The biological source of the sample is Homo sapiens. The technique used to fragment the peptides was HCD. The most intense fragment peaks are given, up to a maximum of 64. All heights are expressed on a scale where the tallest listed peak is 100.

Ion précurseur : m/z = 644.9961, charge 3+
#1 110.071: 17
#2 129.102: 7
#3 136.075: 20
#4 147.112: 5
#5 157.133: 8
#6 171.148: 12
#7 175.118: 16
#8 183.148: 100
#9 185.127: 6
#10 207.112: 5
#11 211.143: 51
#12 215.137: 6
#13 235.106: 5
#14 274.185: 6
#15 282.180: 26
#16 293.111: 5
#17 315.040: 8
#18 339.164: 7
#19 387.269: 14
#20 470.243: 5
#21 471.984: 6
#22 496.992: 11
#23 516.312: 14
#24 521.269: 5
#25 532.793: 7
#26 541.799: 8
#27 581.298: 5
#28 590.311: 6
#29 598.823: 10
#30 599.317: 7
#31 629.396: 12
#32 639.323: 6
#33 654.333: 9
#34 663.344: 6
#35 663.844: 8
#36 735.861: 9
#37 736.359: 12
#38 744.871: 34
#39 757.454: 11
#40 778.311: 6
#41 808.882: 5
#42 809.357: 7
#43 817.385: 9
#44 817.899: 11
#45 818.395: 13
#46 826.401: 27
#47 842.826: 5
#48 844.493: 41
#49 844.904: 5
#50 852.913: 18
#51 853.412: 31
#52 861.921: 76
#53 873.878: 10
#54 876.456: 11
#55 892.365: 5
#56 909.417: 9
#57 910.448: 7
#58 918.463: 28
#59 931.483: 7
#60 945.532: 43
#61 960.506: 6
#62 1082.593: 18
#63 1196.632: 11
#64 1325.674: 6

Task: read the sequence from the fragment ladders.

The neutral mass is 1931.966 Da for the 3+ precursor at m/z 644.9961.

y ladder (C-terminus first), start = water + proton (19.018):
y1 175.118: +156.100 = R
y2 274.185: +99.067 = V
y3 387.269: +113.084 = L/I
y4 516.312: +129.043 = E
y5 629.396: +113.084 = L/I
y6 757.454: +128.058 = Q
y8 945.532: +188.078 = possibly G + M, or S + T (order not shown)
y9 1082.593: +137.061 = H
y10 1196.632: +114.039 = N
y11 1325.674: +129.042 = E
MH+ minus the last y ion: 607.30 = a gap of unknown composition

From the N-terminus, the b series, with one proton (1.007) as its origin:
b2 211.143: +210.136 = possibly L/I + P (order not shown)
b3 282.180: +71.037 = A

Joining the ladders at b 282.180 and y 1325.674: 326.13 = a gap consistent with Y + Y

That gives [gap 210.136]A[gap 326.13]ENH[gap 188.078]QLELVR; these steps do not settle the rest. Any L could be I.

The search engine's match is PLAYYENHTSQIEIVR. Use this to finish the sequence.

PL weighs 210.137, for the gap of 210.136.
YY weighs 326.127, for the gap of 326.13.
TS weighs 188.080, for the gap of 188.078.
Total: 1931.974 Da calculated, 1931.966 Da from the precursor.

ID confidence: secure, 99%
Fragment matches:
mz,ion
183.148,a2
861.921,y14 2+
211.143,b2
945.532,y8
744.871,y12 2+
853.412,y14-NH3 2+
918.463,y15 2+
826.401,y13 2+
282.180,b3
136.075,immonium Y
852.913,y14-H2O 2+
1082.593,y9
110.071,immonium H
175.118,y1
387.269,y3
516.312,y4
736.359,y12-NH3 2+
629.396,y5
757.454,y6
1196.632,y10
598.823,y10 2+
654.333,y11-H2O 2+
735.861,y12-H2O 2+
541.799,y9 2+
157.133,int LA-CO
663.844,y11 2+ isotope
532.793,y9-H2O 2+
274.185,y2
1325.674,y11
590.311,y10-NH3 2+
663.344,y11 2+
185.127,int LA
639.323,parent-NH3 3+
207.112,int AY-CO
235.106,int AY
293.111,int YE